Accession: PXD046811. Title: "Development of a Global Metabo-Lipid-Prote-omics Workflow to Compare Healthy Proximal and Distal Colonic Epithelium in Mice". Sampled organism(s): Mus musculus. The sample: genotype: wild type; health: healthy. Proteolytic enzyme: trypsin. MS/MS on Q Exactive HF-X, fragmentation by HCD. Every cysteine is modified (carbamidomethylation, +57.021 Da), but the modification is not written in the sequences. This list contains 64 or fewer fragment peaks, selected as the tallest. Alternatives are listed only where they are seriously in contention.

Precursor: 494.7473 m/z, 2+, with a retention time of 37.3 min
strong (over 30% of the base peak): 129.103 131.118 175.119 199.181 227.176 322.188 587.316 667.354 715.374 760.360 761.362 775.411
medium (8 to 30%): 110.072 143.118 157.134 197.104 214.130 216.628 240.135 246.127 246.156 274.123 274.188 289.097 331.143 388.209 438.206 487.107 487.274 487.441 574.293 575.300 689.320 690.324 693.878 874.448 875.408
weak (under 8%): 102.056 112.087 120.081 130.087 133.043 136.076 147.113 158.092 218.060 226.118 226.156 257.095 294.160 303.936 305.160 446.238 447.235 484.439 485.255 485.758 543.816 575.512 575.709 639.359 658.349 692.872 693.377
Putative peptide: LCGAPSEVR
Assignment confidence: firm, 99%
Competing matches: none
PTMs: only the fixed ones
Share of listed intensity explained: 28%
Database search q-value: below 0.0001
Source protein: 182 kDa tankyrase-1-binding protein (Tnks1bp1, P58871)
Location: 1345-1353
Taxon: Mus musculus
Precursor neutral mass: 987.480 Da
Order not shown by the fragments: P5-E7
Explained peaks: immonium E 102.056, immonium R-NH3 112.087, immonium C(cam) 133.043, y1-NH3+ 158.092, y1+ 175.119, internal GAP 226.118, a2+ 246.127, b2+ 274.123, y2+ 274.188, internal CGA 289.097, y5++ 294.160, b3+ 331.143, y8++ 438.206, y5+ 587.316, y6+ 658.349, y7+ 715.374, y8+ 875.408
Further peaks fit a co-eluting peptide: LLADQAEAR (2+), giving b2+ 227.176, y2+ 246.156, y4+ 446.238, y5+ 574.293, y6+ 689.320, y7+ 760.360